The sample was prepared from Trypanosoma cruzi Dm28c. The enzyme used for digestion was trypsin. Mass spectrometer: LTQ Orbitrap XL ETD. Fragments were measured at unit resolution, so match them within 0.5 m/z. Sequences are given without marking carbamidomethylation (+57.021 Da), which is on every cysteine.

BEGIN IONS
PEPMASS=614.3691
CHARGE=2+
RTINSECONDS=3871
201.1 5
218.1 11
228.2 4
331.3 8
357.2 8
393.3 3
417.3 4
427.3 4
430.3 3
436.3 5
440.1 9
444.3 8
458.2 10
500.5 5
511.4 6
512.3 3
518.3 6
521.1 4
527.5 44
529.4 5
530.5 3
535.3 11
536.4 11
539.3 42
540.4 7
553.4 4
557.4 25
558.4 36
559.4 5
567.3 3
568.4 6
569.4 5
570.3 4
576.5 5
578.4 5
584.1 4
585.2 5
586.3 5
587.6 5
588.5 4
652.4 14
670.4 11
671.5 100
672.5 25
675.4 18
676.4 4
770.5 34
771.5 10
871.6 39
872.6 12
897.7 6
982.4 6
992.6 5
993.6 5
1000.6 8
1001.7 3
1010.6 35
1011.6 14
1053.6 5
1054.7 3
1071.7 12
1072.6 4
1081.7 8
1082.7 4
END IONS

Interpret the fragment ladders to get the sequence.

The precursor ion at m/z 614.3691 carries charge 2+, so its neutral mass is 1226.724 Da.

The y ions, taken from the C-terminus, build up from water plus a proton (19.018):
y2 218.1: +199.1 = a gap, perhaps A + K/Q
y3 331.3: +113.2 = L/I
y4 444.3: +113.0 = L/I
y5 558.4: +114.1 = N
y6 671.5: +113.1 = L/I
y7 770.5: +99.0 = V
y8 871.6: +101.1 = T
y9 1000.6: +129.0 = E
y10 1071.7: +71.1 = A
Gap from the last y ion to MH+: 156.0 = a gap, perhaps R, or G + V

b series, reading in from the N-terminus, initial value a proton (1.007):
b? 228.2: +227.2 = a gap, perhaps A + R, or K/Q + V, or L/I + N
b? 357.2: +129.0 = E
b? 458.2: +101.0 = T
b? 557.4: +99.2 = V
b? 670.4: +113.0 = L/I
b? 897.7: +227.3 = a gap, perhaps A + R, or K/Q + V, or L/I + N
b? 1010.6: +112.9 = L/I
b? 1081.7: +71.1 = A
Step from the last b ion to MH+ less water: 128.0 = K/Q

Reading, N- to C-terminus: <156.0>AETVLNLLA(K/Q) (unresolved stretches are given as masses). Each L may be isoleucine.

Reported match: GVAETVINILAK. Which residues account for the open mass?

156.0 Da is GV, whose residues add up to 156.090.
Total: 1226.723 Da calculated, 1226.724 Da from the precursor.

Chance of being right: 99%
Interpreted peaks: 218.1 y2, 331.3 y3, 444.3 y4, 558.4 y5, 671.5 y6, 770.5 y7, 871.6 y8, 436.3 y8++, 1000.6 y9, 1071.7 y10, 536.4 y10++, 228.2 b3, 357.2 b4, 458.2 b5, 557.4 b6, 670.4 b7, 897.7 b9, 1010.6 b10, 1081.7 b11, 201.1 y2-NH3, 527.5 y10-H2O++, 440.1 b5-H2O, 539.3 b6-H2O, 652.4 b7-H2O, 992.6 b10-H2O, 430.3 a5, 529.4 a6, 559.4 y5 isotope, 672.5 y6 isotope, 771.5 y7 isotope, 872.6 y8 isotope, 1001.7 y9 isotope, 1011.6 b10 isotope, 1072.6 y10 isotope, 1082.7 b11 isotope